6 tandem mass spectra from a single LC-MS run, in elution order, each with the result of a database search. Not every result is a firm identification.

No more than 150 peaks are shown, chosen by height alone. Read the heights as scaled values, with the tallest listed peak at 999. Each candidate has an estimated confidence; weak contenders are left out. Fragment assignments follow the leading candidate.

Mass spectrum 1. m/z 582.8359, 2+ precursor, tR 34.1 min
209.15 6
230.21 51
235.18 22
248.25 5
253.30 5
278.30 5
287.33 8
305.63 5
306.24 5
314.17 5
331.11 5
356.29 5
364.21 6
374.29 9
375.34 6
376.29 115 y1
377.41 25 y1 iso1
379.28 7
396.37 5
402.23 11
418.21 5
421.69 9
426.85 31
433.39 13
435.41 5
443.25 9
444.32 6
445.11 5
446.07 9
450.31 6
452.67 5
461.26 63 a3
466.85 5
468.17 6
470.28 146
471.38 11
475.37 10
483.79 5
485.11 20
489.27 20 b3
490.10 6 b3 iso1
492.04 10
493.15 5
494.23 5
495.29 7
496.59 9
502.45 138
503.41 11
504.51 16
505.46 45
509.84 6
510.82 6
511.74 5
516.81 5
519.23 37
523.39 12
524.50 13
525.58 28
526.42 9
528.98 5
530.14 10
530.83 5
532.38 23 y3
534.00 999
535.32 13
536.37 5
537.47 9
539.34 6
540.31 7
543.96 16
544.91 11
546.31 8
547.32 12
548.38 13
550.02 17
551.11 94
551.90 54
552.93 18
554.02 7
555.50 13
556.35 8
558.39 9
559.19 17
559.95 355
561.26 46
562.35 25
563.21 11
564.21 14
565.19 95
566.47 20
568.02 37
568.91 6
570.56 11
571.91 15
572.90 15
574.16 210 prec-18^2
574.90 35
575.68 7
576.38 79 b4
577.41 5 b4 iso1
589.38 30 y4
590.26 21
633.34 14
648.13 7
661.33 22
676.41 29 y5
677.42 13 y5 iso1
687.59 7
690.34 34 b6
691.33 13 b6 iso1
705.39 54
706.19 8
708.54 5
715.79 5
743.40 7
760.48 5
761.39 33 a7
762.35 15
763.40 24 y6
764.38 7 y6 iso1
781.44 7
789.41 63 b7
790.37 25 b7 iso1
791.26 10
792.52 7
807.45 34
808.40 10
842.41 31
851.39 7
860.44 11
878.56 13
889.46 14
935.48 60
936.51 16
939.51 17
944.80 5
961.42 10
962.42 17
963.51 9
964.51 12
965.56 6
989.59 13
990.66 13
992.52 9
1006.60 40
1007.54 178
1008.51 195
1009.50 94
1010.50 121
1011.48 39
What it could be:
- [TMT6plex]-GS[Formyl]SSGGVK[TMT6plex], 0.40

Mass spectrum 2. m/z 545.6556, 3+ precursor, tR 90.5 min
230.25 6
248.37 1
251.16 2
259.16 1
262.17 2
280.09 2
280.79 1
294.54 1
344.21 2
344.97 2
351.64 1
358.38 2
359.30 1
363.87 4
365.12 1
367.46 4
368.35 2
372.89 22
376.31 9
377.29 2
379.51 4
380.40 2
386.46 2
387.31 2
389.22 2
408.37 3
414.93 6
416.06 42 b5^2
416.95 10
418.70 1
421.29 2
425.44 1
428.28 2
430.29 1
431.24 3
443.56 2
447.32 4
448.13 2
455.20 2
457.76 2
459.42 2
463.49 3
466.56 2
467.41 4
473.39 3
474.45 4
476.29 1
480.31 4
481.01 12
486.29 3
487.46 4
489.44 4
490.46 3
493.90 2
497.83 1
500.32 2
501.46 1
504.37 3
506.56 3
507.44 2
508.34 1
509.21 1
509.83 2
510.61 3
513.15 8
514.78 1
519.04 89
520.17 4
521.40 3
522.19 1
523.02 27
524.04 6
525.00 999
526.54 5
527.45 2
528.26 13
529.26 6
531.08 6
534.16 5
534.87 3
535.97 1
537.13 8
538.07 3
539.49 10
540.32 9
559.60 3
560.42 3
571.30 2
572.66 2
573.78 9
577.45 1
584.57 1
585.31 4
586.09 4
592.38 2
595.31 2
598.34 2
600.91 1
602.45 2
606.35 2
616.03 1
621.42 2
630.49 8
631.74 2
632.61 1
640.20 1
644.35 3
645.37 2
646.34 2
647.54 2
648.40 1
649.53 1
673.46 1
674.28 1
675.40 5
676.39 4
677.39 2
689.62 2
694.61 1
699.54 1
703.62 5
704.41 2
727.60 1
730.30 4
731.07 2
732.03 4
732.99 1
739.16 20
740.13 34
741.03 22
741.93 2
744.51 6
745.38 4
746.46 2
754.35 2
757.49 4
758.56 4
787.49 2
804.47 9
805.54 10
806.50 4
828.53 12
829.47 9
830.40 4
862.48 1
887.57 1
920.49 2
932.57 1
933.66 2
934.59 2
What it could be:
- TK[TMT6plex]ESREAVEK[TMT6plex], 0.55

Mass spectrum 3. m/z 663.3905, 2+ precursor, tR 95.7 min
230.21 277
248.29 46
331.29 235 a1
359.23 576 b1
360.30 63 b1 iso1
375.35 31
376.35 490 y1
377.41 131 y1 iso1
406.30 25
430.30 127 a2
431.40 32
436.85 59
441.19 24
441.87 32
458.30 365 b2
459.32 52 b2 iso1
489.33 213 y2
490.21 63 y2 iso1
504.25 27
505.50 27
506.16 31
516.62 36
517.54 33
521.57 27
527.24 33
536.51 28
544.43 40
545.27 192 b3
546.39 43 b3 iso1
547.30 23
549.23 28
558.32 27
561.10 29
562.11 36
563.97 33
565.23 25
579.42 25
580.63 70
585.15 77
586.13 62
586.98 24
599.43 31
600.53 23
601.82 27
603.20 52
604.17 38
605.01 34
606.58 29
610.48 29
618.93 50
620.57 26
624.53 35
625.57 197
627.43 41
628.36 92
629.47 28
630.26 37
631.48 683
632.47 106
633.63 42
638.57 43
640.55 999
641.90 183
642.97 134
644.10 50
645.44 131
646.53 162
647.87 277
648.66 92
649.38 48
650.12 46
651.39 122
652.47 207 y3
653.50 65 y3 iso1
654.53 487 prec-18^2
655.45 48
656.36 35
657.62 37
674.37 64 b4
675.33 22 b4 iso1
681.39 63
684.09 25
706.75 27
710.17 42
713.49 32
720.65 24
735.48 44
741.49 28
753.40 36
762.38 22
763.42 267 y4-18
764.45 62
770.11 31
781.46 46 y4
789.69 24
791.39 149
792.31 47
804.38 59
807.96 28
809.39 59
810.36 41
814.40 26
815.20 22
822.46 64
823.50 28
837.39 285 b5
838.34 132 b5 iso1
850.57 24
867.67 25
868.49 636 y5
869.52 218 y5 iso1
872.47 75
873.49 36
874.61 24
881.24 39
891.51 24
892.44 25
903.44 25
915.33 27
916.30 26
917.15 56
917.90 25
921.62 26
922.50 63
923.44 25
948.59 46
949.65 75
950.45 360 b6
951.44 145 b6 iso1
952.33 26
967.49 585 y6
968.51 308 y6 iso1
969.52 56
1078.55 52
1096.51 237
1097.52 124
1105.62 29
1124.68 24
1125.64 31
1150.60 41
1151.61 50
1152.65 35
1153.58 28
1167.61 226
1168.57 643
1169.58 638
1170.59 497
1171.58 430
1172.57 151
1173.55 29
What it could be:
- [TMT6plex]-EVST[Formyl]YIK[TMT6plex], 0.90

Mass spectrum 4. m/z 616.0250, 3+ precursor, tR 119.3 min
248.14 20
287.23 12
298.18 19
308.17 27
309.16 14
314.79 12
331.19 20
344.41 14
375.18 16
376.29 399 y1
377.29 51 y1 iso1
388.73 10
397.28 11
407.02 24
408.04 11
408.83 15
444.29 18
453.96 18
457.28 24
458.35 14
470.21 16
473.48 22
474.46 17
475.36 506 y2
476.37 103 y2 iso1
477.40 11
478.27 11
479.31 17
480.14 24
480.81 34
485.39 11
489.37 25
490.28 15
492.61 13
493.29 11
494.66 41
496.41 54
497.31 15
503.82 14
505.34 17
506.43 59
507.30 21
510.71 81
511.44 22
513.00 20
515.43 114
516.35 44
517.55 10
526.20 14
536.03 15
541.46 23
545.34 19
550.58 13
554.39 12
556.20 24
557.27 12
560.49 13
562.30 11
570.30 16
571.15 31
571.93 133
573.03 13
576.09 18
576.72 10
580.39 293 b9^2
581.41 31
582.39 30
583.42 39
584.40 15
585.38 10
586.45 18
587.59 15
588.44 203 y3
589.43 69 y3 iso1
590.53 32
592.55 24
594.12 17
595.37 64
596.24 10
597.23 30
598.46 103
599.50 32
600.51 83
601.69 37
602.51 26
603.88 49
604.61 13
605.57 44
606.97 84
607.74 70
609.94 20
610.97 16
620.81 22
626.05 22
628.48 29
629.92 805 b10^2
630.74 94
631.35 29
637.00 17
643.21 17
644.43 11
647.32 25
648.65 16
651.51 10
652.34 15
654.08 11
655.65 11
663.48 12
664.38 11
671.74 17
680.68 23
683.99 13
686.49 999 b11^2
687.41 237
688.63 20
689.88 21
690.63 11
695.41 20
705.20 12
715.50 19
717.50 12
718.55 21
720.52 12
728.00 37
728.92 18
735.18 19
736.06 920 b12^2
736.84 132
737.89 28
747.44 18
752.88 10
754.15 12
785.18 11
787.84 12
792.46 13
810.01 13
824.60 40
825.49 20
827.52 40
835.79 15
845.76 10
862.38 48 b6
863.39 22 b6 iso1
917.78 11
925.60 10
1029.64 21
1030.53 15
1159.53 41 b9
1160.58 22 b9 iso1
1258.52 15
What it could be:
- [TMT6plex]-TISTS[Formyl]DPAEVLVK[TMT6plex], 0.35
- [TMT6plex]-TIS[Formyl]TSDPAEVLVK[TMT6plex], 0.35
- [TMT6plex]-TIST[Formyl]SDPAEVLVK[TMT6plex], 0.15
Same sequence; the site is what is uncertain.

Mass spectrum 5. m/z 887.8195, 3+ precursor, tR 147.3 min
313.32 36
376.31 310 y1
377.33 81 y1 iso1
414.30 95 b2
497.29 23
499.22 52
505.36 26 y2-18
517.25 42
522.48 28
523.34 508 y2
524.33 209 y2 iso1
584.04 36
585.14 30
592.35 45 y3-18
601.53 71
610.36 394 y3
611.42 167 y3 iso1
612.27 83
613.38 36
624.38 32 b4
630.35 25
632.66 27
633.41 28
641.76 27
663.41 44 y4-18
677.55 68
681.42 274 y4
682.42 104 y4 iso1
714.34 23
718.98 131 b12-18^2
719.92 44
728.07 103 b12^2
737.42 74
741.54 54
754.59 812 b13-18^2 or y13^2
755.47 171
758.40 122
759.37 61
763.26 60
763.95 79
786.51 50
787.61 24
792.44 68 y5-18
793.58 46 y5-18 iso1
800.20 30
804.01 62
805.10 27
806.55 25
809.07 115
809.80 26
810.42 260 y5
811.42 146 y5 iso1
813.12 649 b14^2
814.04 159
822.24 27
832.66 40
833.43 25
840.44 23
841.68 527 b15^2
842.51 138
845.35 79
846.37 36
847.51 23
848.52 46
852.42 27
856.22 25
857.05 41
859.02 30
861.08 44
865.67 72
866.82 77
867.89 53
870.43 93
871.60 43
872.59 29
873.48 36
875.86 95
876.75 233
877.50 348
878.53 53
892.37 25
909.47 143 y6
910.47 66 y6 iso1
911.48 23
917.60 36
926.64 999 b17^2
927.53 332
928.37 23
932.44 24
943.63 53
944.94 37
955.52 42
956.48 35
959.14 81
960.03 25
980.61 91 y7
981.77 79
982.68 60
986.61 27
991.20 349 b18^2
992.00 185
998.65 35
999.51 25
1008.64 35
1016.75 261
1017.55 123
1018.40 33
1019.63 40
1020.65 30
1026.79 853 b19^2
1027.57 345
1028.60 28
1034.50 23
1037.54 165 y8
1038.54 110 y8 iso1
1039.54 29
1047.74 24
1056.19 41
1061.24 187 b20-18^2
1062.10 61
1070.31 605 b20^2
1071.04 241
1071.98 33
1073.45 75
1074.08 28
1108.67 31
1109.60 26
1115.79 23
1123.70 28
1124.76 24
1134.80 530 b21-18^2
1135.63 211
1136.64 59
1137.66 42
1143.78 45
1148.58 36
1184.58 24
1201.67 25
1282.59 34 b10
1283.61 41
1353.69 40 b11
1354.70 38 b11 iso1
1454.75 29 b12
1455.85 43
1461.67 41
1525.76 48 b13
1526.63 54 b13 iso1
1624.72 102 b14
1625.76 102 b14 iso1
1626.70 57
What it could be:
- [TMT6plex]-LAPITSDPT[Formyl]EATAVGAVEASFK[TMT6plex], 0.70
- [TMT6plex]-LAPIT[Formyl]SDPTEATAVGAVEASFK[TMT6plex], 0.05
Same sequence; the site is what is uncertain.

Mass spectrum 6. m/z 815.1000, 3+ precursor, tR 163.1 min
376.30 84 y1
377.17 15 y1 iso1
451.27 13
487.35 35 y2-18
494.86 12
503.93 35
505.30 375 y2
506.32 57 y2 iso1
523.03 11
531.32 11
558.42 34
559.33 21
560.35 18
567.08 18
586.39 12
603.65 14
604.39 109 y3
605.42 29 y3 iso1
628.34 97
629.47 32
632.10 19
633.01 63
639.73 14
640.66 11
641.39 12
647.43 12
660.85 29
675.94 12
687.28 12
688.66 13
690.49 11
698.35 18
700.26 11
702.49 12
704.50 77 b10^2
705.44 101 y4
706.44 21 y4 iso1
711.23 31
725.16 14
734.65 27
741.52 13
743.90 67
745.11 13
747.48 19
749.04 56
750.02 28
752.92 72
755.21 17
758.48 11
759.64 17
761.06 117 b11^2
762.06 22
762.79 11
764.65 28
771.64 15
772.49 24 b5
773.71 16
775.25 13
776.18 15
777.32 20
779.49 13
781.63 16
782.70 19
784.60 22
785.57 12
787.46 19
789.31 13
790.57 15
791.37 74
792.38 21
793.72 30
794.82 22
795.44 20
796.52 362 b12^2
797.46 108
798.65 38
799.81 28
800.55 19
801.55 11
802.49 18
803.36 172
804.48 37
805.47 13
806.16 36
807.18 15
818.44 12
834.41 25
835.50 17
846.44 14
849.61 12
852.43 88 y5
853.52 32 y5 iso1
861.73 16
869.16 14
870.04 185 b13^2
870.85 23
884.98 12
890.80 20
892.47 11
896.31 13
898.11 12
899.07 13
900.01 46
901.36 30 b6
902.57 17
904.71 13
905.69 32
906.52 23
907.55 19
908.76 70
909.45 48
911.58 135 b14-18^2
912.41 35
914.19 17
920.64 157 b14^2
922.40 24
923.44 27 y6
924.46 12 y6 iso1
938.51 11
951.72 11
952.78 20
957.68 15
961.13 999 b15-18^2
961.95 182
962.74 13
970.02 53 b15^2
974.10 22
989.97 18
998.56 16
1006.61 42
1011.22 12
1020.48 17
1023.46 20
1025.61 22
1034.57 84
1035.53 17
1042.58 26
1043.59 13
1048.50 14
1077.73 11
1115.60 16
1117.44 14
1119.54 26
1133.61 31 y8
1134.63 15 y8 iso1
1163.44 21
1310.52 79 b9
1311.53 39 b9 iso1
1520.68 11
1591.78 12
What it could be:
- [TMT6plex]-EGEQVEFS[Formyl]FPLAFTVEK[TMT6plex], 0.90

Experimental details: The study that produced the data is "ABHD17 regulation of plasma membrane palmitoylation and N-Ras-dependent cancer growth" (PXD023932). Taxon: Homo sapiens. Sample conditions: strain: OCI-AML3; material: cells. Enzyme used for proteolysis: trypsin. Precursors were fragmented using CID. The fragment scans are low resolution (about ±0.5 m/z).